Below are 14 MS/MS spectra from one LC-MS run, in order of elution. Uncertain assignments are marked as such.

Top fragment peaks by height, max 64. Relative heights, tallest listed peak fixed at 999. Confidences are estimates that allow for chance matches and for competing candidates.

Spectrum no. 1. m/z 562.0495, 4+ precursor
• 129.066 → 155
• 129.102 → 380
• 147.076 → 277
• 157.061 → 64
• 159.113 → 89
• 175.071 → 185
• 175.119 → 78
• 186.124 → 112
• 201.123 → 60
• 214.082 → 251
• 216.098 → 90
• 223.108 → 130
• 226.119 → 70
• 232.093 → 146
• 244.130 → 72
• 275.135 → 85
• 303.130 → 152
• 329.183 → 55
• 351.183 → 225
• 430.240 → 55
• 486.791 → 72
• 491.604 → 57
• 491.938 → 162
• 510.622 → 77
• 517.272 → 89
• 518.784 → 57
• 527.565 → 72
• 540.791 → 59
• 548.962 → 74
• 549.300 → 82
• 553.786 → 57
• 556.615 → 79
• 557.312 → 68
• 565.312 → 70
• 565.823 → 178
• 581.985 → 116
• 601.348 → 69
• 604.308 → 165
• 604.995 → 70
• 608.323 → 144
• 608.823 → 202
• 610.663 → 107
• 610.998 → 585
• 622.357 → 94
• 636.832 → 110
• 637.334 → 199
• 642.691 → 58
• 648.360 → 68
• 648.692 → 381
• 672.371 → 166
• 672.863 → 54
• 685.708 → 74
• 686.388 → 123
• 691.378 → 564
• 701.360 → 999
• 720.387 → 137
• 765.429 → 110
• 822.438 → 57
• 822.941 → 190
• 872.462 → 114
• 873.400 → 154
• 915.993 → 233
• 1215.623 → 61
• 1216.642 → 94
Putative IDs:
  SSGALSVD(+57.02)KKPTSTKPSSSAPR [0.50]
  SSGALSVDK(+57.02)KPTSTKPSSSAPR [0.25]
Too few site-determining ions to place the modification firmly.
Observed mass: 2244.169 Da
What each peak is, taking the likeliest candidate: 147.076 = a2 | 157.061 = b2-18 | 175.071 = b2 | 175.119 = y1 | 214.082 = b3-18 | 216.098 = internal-SGA | 232.093 = b3 | 275.135 = a4 | 303.130 = b4 | 329.183 = internal-SGAL | 351.183 = y7^2 | 430.240 = y4 | 517.272 = y5 | 604.308 = y6 | 608.323 = y12^2 | 608.823 = y12^2 13C | 610.663 = y17^3 | 648.360 = y18^3 | 672.371 = y13^2 | 701.360 = y7 | 822.438 = y15^2 | 1215.623 = y12

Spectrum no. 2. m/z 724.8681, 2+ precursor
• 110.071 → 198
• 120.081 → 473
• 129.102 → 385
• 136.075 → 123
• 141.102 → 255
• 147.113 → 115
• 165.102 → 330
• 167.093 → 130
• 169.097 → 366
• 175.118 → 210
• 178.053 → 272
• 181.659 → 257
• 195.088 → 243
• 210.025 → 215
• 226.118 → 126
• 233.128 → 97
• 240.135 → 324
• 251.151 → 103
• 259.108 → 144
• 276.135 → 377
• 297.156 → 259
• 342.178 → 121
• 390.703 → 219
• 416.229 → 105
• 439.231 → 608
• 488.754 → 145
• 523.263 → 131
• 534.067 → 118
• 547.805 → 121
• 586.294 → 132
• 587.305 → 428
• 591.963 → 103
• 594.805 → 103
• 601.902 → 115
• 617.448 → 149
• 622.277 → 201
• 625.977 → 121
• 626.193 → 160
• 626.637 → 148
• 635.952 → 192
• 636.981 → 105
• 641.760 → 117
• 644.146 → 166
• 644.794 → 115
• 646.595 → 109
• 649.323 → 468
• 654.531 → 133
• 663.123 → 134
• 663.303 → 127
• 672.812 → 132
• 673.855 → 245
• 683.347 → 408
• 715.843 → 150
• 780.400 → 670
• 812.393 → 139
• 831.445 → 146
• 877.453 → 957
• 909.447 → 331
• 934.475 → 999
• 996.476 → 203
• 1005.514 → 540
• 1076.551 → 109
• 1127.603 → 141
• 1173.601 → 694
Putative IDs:
  FQPAAGPPPPGAAS(+27.99)R [0.85]
Modifications: formylation on S14
Chemical formula: C65H97N19O19
Explained intensity: 53%
Protein's organism: Mus musculus
Observed mass: 1447.722 Da
What each peak is: 120.081 = F immonium | 141.102 = internal-PA-28 | 169.097 = internal-PA | 175.118 = y1 | 226.118 = internal-QP | 240.135 = internal-PAA | 259.108 = b2-17 | 276.135 = b2 | 297.156 = internal-QPA | 342.178 = y7^2 | 390.703 = y8^2 | 439.231 = y9^2 | 586.294 = y6 | 587.305 = y13^2 | 683.347 = y7 | 780.400 = y8 | 877.453 = y9 | 934.475 = y10 | 1005.514 = y11 | 1076.551 = y12 | 1173.601 = y13

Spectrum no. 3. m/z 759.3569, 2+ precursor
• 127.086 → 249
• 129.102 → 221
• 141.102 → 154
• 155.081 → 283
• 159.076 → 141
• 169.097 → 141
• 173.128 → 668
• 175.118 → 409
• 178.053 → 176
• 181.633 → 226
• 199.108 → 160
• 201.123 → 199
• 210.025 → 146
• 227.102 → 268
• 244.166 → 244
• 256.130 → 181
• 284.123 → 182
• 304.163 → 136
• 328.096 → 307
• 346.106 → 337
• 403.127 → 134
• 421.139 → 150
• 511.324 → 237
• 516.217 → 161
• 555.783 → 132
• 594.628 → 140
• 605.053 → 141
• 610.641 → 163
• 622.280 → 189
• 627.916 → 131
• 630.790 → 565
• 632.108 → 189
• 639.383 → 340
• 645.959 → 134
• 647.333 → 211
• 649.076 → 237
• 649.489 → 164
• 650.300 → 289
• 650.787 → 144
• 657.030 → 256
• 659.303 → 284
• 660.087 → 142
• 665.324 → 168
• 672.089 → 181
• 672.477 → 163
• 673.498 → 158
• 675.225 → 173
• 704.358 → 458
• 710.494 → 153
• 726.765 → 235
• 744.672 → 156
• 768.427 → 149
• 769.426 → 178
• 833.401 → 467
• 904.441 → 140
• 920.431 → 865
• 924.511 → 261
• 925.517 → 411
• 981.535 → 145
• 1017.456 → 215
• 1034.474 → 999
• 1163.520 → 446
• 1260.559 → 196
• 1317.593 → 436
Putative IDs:
  SLGPENSETE(+57.02)LER [0.55]
  SLGPENSE(+57.02)TELER [0.10]
  SLGPENSETELE(+57.02)R [0.05]
Too few site-determining ions to place the modification firmly.
Observed mass: 1516.699 Da
What each peak is, taking the likeliest candidate: 127.086 = internal-GP-28 | 155.081 = internal-GP | 173.128 = a2 | 175.118 = y1 | 199.108 = internal-PE-28 | 201.123 = b2 | 227.102 = internal-PE | 284.123 = internal-GPE | 304.163 = y2 | 622.280 = y10-17^2 | 630.790 = y10^2 | 650.300 = y11-18^2 | 650.787 = y11-17^2 | 659.303 = y11^2 | 704.358 = y5 | 833.401 = y6 | 920.431 = y7 | 1017.456 = y8-17 | 1034.474 = y8 | 1163.520 = y9 | 1260.559 = y10 | 1317.593 = y11

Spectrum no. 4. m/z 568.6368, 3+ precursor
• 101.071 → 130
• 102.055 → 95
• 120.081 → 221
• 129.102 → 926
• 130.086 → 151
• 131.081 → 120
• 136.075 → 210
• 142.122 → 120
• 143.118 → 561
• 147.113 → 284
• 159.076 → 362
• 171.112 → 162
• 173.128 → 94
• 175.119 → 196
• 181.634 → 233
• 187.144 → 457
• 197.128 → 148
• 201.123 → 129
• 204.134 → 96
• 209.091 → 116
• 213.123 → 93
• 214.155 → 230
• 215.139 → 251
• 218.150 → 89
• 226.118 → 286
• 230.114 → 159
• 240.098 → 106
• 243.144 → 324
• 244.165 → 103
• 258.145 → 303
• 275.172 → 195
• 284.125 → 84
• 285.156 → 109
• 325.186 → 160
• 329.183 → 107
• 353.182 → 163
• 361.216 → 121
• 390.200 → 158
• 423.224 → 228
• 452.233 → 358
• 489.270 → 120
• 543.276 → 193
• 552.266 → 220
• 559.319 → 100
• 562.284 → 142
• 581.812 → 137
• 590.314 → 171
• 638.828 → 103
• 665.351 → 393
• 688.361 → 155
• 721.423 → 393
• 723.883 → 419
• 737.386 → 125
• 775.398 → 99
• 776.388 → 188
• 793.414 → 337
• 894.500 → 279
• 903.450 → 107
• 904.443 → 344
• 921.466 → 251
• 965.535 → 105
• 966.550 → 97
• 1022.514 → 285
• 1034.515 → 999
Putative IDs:
  TGVAVNKPAEFTVD(+57.02)AK [0.75]
Observed mass: 1702.889 Da
What each peak is: 102.055 = E immonium | 120.081 = F immonium | 129.102 = y1-18 | 130.086 = y1-17 | 131.081 = a2 | 147.113 = y1 | 159.076 = b2 | 201.123 = y2-17 | 218.150 = y2 | 258.145 = b3 | 285.156 = internal-AVN | 329.183 = b4 | 390.200 = y3 | 489.270 = y4 | 581.812 = y10^2 | 590.314 = y5 | 638.828 = y11^2 | 688.361 = y12^2 | 723.883 = y13^2 | 737.386 = y6 | 793.414 = y15-17^2 | 1034.515 = y9

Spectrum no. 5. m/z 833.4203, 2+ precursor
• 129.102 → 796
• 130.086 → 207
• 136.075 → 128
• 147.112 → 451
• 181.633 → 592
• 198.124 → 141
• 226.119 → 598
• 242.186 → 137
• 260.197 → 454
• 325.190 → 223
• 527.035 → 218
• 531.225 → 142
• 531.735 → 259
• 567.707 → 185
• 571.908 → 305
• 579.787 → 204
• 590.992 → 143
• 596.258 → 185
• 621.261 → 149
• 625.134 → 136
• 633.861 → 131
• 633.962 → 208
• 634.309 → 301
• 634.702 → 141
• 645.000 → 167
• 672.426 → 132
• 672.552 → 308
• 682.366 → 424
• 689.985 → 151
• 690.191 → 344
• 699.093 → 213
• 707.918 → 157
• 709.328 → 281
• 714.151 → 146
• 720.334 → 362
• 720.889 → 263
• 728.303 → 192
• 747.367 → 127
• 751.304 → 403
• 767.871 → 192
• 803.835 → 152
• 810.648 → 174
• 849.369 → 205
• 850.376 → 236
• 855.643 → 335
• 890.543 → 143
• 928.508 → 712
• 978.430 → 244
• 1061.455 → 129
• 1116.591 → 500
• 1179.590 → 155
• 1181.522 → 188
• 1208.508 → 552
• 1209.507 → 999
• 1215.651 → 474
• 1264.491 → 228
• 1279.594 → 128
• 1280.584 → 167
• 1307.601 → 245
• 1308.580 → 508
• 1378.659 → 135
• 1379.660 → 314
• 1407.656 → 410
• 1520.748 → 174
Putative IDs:
  S(+27.99)GRYEVEETEVVIK [0.50]
  (+27.99)-SGRYEVEETEVVIK [0.20]
Too few site-determining ions to place the modification firmly.
Observed mass: 1664.826 Da
What each peak is, taking the likeliest candidate: 129.102 = y1-18 | 130.086 = y1-17 | 136.075 = Y immonium | 147.112 = y1 | 242.186 = y2-18 | 260.197 = y2 | 531.225 = b9-18^2 | 621.261 = b5 | 720.334 = b6 | 849.369 = b7 | 928.508 = y8-18 | 978.430 = b8 | 1061.455 = b9-18 | 1208.508 = b10

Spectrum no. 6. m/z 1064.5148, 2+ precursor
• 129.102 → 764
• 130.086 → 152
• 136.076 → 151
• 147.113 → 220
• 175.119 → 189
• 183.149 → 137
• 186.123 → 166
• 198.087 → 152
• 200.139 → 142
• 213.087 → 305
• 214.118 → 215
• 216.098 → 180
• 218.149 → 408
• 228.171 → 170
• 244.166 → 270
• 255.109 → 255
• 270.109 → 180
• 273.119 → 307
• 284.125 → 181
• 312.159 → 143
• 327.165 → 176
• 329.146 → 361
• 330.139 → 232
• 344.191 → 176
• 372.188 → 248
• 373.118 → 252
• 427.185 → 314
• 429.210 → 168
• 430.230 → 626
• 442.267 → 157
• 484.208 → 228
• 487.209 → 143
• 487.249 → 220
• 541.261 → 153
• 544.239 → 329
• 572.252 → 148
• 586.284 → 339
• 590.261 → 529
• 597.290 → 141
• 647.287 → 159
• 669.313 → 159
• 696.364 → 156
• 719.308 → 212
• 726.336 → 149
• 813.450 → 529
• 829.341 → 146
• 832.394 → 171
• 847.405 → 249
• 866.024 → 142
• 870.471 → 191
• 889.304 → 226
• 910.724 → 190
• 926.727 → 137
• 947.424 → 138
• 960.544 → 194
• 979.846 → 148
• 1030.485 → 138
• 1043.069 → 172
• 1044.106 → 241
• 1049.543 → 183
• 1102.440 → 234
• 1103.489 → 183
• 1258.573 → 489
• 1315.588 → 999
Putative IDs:
  GTNVDVKVPD(+57.02)VDLEC(+57.02)PDAK [0.40]
  GTNVDVKVPDVD(+57.02)LEC(+57.02)PDAK [0.25]
  (+57.02)-GTNVDVKVPDVDLEC(+57.02)PDAK [0.05]
Too few site-determining ions to place the modification firmly.
Observed mass: 2127.015 Da
What each peak is, taking the likeliest candidate: 129.102 = y1-18 | 130.086 = y1-17 | 147.113 = y1 | 200.139 = y2-18 | 218.149 = y2 | 255.109 = b3-18 | 273.119 = b3 | 284.125 = internal-PDA | 329.146 = internal-NVD | 344.191 = a4 | 372.188 = b4 | 373.118 = internal-C(+57.02)PD | 430.230 = y4 | 442.267 = internal-VDVK | 484.208 = internal-PD(+57.02)VD | 487.209 = b5 | 572.252 = y5-18 | 586.284 = b6 | 590.261 = y5 | 597.290 = internal-PD(+57.02)VDL | 696.364 = b7-18 | 719.308 = y6 | 726.336 = internal-PD(+57.02)VDLE | 813.450 = b8 | 832.394 = y7 | 947.424 = y8 | 1315.588 = y11

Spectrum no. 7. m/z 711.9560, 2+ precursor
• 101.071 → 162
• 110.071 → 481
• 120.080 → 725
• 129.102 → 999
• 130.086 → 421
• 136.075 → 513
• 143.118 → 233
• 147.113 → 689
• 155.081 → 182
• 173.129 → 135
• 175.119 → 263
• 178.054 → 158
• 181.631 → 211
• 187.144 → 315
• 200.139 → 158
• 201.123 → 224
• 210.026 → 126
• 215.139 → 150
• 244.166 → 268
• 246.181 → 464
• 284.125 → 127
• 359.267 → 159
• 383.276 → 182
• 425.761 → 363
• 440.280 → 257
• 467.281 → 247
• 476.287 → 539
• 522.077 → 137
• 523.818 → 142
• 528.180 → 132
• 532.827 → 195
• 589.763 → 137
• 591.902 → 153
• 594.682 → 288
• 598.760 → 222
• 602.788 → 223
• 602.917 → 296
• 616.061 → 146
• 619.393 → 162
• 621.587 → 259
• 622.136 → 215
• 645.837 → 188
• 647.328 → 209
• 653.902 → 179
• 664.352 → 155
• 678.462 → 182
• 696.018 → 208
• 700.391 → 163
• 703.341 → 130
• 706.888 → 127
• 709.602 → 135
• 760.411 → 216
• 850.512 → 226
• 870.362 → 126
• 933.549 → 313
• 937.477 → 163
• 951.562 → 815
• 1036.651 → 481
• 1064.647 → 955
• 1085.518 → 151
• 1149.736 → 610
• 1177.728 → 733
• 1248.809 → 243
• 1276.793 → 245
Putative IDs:
  LLRPVVD(+57.02)TILVK [0.90]
Modifications: carbamidomethylation on D7
Chemical formula: C66H119N17O17
Explained intensity: 50%
Protein's organism: Mus musculus
Observed mass: 1421.897 Da
What each peak is: 129.102 = y1-18 | 130.086 = y1-17 | 147.113 = y1 | 246.181 = y2 | 359.267 = y3 | 383.276 = b3 | 425.761 = b7^2 | 467.281 = b8-18^2 | 476.287 = b8^2 | 523.818 = b9-18^2 | 532.827 = b9^2 | 678.462 = b6 | 850.512 = b7 | 933.549 = b8-18 | 951.562 = b8 | 1036.651 = a9 | 1064.647 = b9 | 1149.736 = a10 | 1177.728 = b10 | 1248.809 = a11 | 1276.793 = b11

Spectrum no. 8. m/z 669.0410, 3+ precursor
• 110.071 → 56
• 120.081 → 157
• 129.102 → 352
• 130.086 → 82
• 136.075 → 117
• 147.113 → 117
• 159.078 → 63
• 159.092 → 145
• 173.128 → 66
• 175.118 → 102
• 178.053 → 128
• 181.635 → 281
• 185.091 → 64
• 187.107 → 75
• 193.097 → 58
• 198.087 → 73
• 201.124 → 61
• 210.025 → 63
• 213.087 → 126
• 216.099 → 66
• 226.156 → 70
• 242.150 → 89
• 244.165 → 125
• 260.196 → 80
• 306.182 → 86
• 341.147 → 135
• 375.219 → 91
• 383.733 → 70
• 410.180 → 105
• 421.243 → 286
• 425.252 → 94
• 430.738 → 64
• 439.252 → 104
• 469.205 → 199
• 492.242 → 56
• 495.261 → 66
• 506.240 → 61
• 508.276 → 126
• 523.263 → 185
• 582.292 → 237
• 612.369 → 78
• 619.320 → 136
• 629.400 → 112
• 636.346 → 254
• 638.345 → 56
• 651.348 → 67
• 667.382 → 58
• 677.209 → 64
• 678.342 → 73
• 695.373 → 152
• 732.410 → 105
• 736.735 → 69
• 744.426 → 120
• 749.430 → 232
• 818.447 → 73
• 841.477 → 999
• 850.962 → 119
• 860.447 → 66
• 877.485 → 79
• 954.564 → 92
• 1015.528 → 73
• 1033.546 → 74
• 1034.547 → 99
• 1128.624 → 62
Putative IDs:
  QSH(+57.02)LLLQSSLPDQQLLK [0.65]
  (+57.02)-QSHLLLQSSLPDQQLLK [0.05]
Too few site-determining ions to place the modification firmly.
Observed mass: 2004.101 Da
What each peak is, taking the likeliest candidate: 110.071 = H immonium | 129.102 = y1-18 | 130.086 = y1-17 | 147.113 = y1 | 173.128 = internal-SL-28 | 185.091 = internal-PD-28 | 198.087 = b2-18 | 201.124 = internal-SL | 213.087 = internal-PD | 216.099 = b2 | 242.150 = internal-LQ | 260.196 = y2 | 341.147 = internal-PDQ | 375.219 = b6^2 | 410.180 = b3 | 421.243 = y7^2 | 430.738 = b7-17^2 | 439.252 = b7^2 | 469.205 = internal-PDQQ | 506.240 = b4-17 | 523.263 = b4 | 582.292 = internal-PDQQL | 612.369 = y5-17 | 619.320 = b5-17 | 629.400 = y5 | 636.346 = b5 | 695.373 = internal-PDQQLL | 732.410 = b6-17 | 744.426 = y6 | 749.430 = b6 | 841.477 = y7 | 877.485 = b7 | 954.564 = y8 | 1033.546 = b9-18 | 1128.624 = y10

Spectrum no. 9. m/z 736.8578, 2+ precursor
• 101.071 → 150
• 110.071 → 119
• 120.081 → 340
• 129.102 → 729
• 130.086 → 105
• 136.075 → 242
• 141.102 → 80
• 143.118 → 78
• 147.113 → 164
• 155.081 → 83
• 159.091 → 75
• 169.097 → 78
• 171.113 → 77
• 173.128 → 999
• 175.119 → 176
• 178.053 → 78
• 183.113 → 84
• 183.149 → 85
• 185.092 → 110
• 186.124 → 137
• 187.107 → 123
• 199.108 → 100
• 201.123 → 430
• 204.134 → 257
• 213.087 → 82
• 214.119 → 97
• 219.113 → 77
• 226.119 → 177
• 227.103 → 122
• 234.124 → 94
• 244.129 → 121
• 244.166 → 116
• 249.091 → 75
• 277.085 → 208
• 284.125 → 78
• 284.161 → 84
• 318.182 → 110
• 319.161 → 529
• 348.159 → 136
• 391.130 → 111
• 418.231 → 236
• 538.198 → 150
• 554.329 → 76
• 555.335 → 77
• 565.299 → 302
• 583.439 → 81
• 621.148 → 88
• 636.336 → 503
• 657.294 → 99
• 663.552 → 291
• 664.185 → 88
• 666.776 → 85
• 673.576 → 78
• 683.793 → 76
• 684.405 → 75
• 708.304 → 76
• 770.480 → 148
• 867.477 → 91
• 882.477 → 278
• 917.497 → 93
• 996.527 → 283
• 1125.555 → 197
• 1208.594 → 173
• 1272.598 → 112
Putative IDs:
  TVM(+15.99)ENFVAFVD(+57.02)K [0.70]
  TVM(+15.99)ENFVAFVDK(+57.02) [0.05]
Too few site-determining ions to place the modification firmly.
Observed mass: 1471.701 Da
What each peak is, taking the likeliest candidate: 120.081 = F immonium | 129.102 = y1-18 | 130.086 = y1-17 | 143.118 = internal-VA-28 | 147.113 = y1 | 171.113 = internal-VA | 173.128 = a2 | 183.113 = b2-18 | 201.123 = b2 | 219.113 = internal-AF | 249.091 = internal-M(+15.99)E-28 | 277.085 = internal-M(+15.99)E | 284.161 = b3-64 | 318.182 = internal-FVA | 319.161 = y2 | 348.159 = b3 | 391.130 = internal-M(+15.99)EN | 418.231 = y3 | 538.198 = internal-M(+15.99)ENF | 565.299 = y4 | 636.336 = y5 | 882.477 = y7 | 1125.555 = y9 | 1208.594 = y10-64 | 1272.598 = y10

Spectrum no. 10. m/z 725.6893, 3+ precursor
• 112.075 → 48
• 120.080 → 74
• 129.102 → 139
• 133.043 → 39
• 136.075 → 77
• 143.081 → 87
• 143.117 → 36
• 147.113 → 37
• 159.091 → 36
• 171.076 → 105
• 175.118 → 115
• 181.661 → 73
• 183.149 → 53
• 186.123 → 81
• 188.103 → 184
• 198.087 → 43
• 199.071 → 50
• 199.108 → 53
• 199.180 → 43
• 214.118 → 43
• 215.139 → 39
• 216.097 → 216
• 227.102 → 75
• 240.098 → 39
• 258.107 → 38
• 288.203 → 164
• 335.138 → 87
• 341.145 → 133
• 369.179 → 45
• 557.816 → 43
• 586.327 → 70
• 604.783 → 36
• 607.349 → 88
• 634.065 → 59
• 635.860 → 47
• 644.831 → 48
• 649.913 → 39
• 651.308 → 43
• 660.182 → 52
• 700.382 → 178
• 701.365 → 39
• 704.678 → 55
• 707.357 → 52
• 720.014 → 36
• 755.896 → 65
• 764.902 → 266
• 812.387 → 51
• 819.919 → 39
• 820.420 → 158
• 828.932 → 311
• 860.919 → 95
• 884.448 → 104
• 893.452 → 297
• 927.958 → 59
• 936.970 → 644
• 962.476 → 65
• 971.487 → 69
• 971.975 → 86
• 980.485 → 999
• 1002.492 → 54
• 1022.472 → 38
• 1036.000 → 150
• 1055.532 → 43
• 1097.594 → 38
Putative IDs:
  NTSSEQEE(+57.02)VVEALREEIR [0.35]
  NTSSEQEEVVEALRE(+57.02)EIR [0.10]
  NTSSEQEEVVEALREE(+57.02)IR [0.10]
  NTSSEQEEVVE(+57.02)ALREEIR [0.10]
Too few site-determining ions to place the modification firmly.
Observed mass: 2174.046 Da
What each peak is, taking the likeliest candidate: 175.118 = y1 | 188.103 = a2 | 198.087 = b2-18 | 199.071 = b2-17 | 216.097 = b2 | 240.098 = internal-EQ-18 | 258.107 = internal-EQ | 288.203 = y2 | 557.816 = y9^2 | 607.349 = y10^2 | 700.382 = y11^2 | 720.014 = parent-17^3 | 755.896 = y12-18^2 | 764.902 = y12^2 | 819.919 = y13-18^2 | 820.420 = y13-17^2 | 828.932 = y13^2 | 884.448 = y14-18^2 | 893.452 = y14^2 | 927.958 = y15-18^2 | 936.970 = y15^2 | 971.487 = y16-18^2 | 971.975 = y16-17^2 | 980.485 = y16^2 | 1097.594 = y9-17

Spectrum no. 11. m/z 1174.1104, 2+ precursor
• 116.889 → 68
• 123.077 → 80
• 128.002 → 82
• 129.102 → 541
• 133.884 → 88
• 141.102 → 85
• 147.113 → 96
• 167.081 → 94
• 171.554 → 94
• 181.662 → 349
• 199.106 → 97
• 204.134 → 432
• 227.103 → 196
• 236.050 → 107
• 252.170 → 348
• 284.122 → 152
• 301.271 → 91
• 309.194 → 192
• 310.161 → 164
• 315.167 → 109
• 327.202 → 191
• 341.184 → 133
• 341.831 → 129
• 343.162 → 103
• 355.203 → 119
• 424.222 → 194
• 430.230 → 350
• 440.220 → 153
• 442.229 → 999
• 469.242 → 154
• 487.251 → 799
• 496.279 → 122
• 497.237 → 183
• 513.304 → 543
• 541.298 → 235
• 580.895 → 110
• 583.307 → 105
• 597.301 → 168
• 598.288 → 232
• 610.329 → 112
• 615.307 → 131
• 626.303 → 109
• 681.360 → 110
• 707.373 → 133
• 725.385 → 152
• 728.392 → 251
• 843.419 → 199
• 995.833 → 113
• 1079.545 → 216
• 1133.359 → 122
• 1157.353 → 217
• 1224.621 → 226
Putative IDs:
  (+27.99)-IKGDVPSVGLEGPNIDLQGPEGK [0.85]
Modifications: formylation on the N-terminus
Chemical formula: C102H167N27O36
Explained intensity: 72%
Protein's organism: Mus musculus
Observed mass: 2346.206 Da
What each peak is: 129.102 = y1-18 | 147.113 = y1 | 199.106 = internal-PE-28 | 204.134 = y2 | 227.103 = internal-PE | 252.170 = b2-18 | 284.122 = internal-EGP | 309.194 = b3-18 | 315.167 = y3-18 | 327.202 = b3 | 341.184 = internal-PSVG | 343.162 = internal-NID | 424.222 = b4-18 | 430.230 = y4 | 442.229 = b4 | 469.242 = y5-18 | 487.251 = y5 | 513.304 = a5 | 541.298 = b5 | 583.307 = internal-PSVGLE | 597.301 = y6-18 | 598.288 = y6-17 | 615.307 = y6 | 681.360 = internal-PNIDLQ | 707.373 = b7-18 | 725.385 = b7 | 728.392 = y7 | 843.419 = y8 | 1224.621 = y12

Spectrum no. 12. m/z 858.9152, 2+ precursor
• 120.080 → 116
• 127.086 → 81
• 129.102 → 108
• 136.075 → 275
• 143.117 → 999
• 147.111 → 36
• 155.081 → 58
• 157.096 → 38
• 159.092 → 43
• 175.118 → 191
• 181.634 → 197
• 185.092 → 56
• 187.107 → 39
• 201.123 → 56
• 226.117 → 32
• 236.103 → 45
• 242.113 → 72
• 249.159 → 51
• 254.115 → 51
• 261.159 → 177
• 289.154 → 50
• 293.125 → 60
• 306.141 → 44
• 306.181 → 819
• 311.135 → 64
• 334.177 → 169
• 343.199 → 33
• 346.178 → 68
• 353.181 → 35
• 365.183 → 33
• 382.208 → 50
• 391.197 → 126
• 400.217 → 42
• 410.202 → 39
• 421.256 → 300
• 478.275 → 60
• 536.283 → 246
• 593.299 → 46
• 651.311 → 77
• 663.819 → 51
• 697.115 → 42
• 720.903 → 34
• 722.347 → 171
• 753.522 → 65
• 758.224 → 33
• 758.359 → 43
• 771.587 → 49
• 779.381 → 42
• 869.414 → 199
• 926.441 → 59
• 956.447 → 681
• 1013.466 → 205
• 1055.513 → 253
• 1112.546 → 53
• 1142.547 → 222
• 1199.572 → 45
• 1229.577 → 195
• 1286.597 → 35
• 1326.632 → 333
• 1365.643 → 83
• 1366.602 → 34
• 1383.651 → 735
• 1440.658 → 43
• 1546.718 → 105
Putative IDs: no peptide assigned
Observed mass: 1715.816 Da

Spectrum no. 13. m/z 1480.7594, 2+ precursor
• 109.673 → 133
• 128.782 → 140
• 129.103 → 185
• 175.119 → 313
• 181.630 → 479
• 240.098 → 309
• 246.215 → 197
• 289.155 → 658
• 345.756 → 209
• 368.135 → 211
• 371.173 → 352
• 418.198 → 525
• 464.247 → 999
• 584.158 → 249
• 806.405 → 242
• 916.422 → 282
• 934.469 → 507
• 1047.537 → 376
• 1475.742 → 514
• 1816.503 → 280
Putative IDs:
  (+27.99)-FLEQQNQVLQTKWELLQQVDTSTR [0.40]
Observed mass: 2959.504 Da
What each peak is: 175.119 = y1 | 289.155 = b2 | 418.198 = b3 | 464.247 = y4 | 806.405 = y7 | 916.422 = b7 | 934.469 = y8 | 1047.537 = y9 | 1475.742 = y12

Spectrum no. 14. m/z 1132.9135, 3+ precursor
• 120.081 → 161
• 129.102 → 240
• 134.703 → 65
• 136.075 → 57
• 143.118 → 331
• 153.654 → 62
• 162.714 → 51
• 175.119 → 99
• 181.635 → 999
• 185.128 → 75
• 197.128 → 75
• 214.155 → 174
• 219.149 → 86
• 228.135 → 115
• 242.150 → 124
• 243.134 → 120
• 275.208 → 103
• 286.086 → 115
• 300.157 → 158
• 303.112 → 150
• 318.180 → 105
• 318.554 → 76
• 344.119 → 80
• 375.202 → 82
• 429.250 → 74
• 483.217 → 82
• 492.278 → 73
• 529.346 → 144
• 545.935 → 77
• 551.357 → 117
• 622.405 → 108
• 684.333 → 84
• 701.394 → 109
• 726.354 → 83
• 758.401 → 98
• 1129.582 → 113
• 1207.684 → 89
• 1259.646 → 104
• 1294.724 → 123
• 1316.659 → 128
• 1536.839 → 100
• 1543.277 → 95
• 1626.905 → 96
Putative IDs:
  LAGGND(+57.02)VGIFVAGVLEDSPAAKEGLEEGDQILR [0.05]
  LAGGNDVGIFVAGVLEDSPAAKE(+57.02)GLEEGDQILR [0.05]
  LAGGNDVGIFVAGVLE(+57.02)DSPAAKEGLEEGDQILR [0.05]
  LAGGNDVGIFVAGVLED(+57.02)SPAAKEGLEEGDQILR [0.05]
Too few site-determining ions to place the modification firmly.
Observed mass: 3395.719 Da
What each peak is, taking the likeliest candidate: 120.081 = F immonium | 175.119 = y1 | 185.128 = b2 | 214.155 = a3 | 242.150 = b3 | 529.346 = y4 | 684.333 = b7 | 701.394 = y6 | 1129.582 = y10

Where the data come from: Sample: Mus musculus. Sample details: material: keratinocytes; genotype: Cre-inducible TurboID-MAP3K1 transgenic. Digestion protease: trypsin. Note that the data were acquired on Orbitrap Eclipse with HCD fragmentation.